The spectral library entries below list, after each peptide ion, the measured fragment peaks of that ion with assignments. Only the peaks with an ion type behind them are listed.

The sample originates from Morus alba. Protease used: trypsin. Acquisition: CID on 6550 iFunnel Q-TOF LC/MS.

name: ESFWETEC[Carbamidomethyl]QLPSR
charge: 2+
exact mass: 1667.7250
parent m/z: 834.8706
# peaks
120.082  13 = F immonium
159.091  24 = W immonium
175.118  12 = y1
185.092  7 = int PS
199.068  10 = b2-18
341.190  5 = y3-18
346.140  13 = b3-18
359.201  100 = y3
364.149  11 = b3
472.284  22 = y4
532.220  8 = b4-18
550.228  9 = b4
600.349  13 = y5
653.296  19 = y10^2+
661.259  12 = b5-18
760.384  15 = y6
762.307  4 = b6-18
770.340  5 = y12^2+
825.866  9 = precursor-18^2+
889.417  8 = y7
891.359  4 = b7-18
990.465  12 = y8
1119.513  24 = y9
1197.442  8 = b9
1292.530  9 = b10-18
1293.504  9 = b10-17
1305.599  8 = y10
1310.532  9 = b10
//
How sure: 99%

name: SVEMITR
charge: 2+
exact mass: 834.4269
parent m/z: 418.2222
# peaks
72.081  6 = V immonium
86.097  24 = L/I immonium
159.113  100 = a2
175.117  17 = y1
187.107  32 = b2
276.166  9 = y2
316.148  31 = b3
316.663  12 = y5-17^2+
389.254  10 = y3
447.187  4 = b4
520.291  12 = y4
631.322  7 = y5-18
649.332  65 = y5
748.390  3 = y6
//
How sure: 99%

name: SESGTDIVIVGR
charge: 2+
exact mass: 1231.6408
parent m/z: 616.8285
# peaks
60.043  24 = S immonium
72.079  14 = V immonium
86.096  15 = L/I immonium
189.083  31 = a2
217.081  100 = b2
232.135  19 = y2
276.119  19 = a3
286.102  19 = b3-18
331.206  50 = y3
343.122  15 = b4-18
361.132  17 = b4
444.290  89 = y4
499.789  52 = y10-18^2+
500.276  31 = y10-17^2+
508.782  14 = y10^2+
543.362  16 = y5
608.325  35 = precursor-17^2+
672.286  23 = b7-18
771.458  29 = y7
929.551  13 = y9
1016.573  28 = y10
//
How sure: 99%